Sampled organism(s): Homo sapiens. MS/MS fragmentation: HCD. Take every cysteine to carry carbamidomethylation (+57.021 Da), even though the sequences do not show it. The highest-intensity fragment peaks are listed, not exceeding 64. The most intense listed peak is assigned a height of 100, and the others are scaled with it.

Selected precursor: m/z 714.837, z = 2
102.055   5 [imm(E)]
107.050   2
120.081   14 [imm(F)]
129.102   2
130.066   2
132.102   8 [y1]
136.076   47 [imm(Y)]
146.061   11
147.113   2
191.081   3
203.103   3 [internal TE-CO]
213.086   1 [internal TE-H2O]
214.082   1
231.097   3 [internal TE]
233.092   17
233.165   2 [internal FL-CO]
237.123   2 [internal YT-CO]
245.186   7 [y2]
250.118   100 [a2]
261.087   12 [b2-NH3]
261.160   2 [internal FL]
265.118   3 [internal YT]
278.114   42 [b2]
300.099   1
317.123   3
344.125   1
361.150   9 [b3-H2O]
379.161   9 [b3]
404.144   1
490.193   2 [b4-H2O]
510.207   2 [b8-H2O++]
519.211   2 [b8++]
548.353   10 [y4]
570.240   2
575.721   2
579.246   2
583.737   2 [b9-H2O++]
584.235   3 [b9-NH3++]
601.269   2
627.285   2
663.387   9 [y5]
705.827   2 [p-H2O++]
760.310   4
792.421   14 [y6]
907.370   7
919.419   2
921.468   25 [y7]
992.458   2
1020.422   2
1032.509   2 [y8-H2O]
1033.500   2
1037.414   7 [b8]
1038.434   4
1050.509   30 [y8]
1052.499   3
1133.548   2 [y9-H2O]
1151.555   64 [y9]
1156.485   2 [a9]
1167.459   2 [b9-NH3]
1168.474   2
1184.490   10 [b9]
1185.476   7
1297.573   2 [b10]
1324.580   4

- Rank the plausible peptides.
  NYTEEEDRFLI
Est. probability: 99%

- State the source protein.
  SWI/SNF-related matrix-associated actin-dependent regulator of chromatin subfamily A member 5 (SMARCA5, O60264), residues 946 to 956; the same sequence is also encoded elsewhere (other genes: 1).

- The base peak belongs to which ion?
  At m/z 250.118: a2, corresponding to the first 2 residues (NY), charge 1+, minus CO.